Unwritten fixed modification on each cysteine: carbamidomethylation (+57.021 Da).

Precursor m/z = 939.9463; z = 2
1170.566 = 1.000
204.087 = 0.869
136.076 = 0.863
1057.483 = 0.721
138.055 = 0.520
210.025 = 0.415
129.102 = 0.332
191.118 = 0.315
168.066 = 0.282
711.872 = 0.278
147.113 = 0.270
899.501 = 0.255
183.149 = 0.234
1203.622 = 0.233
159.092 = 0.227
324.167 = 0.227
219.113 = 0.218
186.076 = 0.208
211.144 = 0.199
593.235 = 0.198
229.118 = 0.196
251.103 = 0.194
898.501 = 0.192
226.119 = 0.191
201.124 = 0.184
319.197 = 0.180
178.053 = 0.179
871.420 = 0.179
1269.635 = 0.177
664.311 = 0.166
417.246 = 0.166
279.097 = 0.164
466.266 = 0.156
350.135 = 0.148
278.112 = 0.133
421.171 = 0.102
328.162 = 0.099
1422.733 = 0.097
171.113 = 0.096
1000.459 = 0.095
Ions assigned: 147.11 is y1 +K; 319.20 is y3 +AT; 466.27 is y4 +F; 871.42 is y7 +FEE; 1000.46 is y8 +E; 1057.48 is y9 +G; 1170.57 is y10 +L; 1269.64 is y11 +V; 219.11 is b2 +AF; 129.10 is y1-H2O; 593.24 is b5-NH3; 191.12 is a2; 328.16 is internal NNV; 136.08 is Imm-Y
Candidates: {"AFYNNVLGEFEEFATK": 0.99}
PTMs: none
Formula: C88H123N19O27
Monoisotopic mass: 1877.8836 Da
Error: -2.9 ppm
Intensity explained: 44%
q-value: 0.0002
Protein: Ornithine aminotransferase (PLOB_00032001, A0ABN8NYW0)
Position in protein: 104-119
Measured neutral mass: 1877.878 Da

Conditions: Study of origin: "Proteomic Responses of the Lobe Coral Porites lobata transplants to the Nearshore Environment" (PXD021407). The specimen is from Porites lobata. Coral host S9 fraction in 6 M urea, centrifuged to remove zooxanthellae; reduced, alkylated, trypsin-digested; nanoLC C18 (5-35% acetonitrile, 90 min) on Q Exactive, top-20 DDA, triplicate injections, QC every 5th injection. The sample: material: coral fragment; extract: host S9 post-mitochondrial protein fraction, tryptic digest. The proteins had been digested by trypsin. Fragmentation by HCD; spectra measured on Q Exactive.